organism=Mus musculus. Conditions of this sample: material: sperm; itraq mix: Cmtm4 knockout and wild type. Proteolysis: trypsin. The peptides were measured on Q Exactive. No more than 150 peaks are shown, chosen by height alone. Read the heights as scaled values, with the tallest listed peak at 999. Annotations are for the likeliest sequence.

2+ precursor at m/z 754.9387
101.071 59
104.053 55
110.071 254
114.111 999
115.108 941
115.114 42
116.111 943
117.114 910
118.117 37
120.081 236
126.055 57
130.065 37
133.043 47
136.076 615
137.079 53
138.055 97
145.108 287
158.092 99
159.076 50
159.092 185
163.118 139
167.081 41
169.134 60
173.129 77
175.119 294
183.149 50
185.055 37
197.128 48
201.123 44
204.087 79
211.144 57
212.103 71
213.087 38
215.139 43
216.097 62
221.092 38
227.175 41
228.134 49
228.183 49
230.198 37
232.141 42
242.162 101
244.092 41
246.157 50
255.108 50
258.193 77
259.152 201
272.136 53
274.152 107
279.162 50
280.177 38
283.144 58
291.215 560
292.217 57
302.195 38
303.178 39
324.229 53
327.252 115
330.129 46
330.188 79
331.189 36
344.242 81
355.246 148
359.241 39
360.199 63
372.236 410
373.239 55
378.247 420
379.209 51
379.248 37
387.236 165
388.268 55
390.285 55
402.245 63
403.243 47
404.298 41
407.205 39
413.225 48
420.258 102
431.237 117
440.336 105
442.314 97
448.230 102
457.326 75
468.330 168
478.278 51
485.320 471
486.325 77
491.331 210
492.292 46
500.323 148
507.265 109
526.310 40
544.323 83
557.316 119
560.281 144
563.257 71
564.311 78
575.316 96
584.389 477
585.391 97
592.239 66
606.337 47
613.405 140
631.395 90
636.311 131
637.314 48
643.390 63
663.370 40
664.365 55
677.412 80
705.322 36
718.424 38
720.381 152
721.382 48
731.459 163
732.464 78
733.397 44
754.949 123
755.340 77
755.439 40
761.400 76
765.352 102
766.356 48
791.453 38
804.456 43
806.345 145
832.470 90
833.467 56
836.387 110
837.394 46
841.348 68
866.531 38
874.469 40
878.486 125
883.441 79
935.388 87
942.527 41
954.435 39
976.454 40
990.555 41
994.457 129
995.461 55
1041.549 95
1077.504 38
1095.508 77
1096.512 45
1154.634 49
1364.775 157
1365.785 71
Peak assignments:
m/z 291.215: y1
m/z 378.247: y2
m/z 491.331: y3
m/z 677.412: y4
m/z 791.453: y5
m/z 878.486: y6
m/z 1041.549: y7
m/z 1154.634: y8
m/z 242.162: b1
m/z 355.246: b2
m/z 468.330: b3
m/z 631.395: b4
m/z 718.424: b5
m/z 832.470: b6
m/z 431.237: y6-NH3(2+)
m/z 327.252: a2
m/z 440.336: a3
m/z 136.076: Imm-Y
m/z 159.092: Imm-W
m/z 145.108: cleaved tag
m/z 114.111: reporter ion
m/z 115.108: reporter ion
m/z 115.114: reporter ion
m/z 116.111: reporter ion
m/z 117.114: reporter ion
m/z 118.117: reporter ion iso1
m/z 137.079: Imm-Y iso1
m/z 292.217: y1 iso1
m/z 379.248: y2 iso1
m/z 833.467: b6 iso1
Peptide matches: {"[iTRAQ4plex]-PILYSNWLSK[iTRAQ4plex]": "99%"}
Molecular formula: C67[13C]6H113N15[15N]2O17
Precursor error: -0.9 ppm
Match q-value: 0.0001
Source protein: Cytoplasmic dynein 1 heavy chain 1 (Dync1h1, Q9JHU4)
Position in protein: 2868-2877
Species: Mus musculus
Precursor neutral mass: 1507.863 Da
Residues the ladder does not order: none